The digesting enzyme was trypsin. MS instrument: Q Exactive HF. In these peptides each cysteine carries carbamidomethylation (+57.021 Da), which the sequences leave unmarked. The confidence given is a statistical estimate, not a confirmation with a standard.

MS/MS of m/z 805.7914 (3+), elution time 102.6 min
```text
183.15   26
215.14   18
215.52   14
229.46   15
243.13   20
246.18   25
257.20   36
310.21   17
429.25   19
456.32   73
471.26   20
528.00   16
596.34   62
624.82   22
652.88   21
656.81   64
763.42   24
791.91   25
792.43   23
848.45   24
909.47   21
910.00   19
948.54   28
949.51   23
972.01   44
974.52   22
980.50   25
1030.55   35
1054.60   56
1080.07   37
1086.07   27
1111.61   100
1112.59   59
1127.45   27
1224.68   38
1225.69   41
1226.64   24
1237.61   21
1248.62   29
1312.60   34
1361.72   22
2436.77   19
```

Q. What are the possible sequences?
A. KKVLELDEVHIYDLYTPLVK (very high)

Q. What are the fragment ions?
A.
246.18: y(2)
456.32: y(4)
948.54: y(8)
1111.61: y(9)
1224.68: y(10)
1361.72: y(11)
909.47: y(15)++
1030.55: y(17)++
1080.07: y(18)++
257.20: b(2)
1054.60: b(9)
596.34: b(10)++
652.88: b(11)++
791.91: b(13)++
848.45: b(14)++
980.50: b(16)++
972.01: b(16)-NH3++
215.14: int LE-CO
243.13: int LE
310.21: int PLV
1225.69: y(10) isotope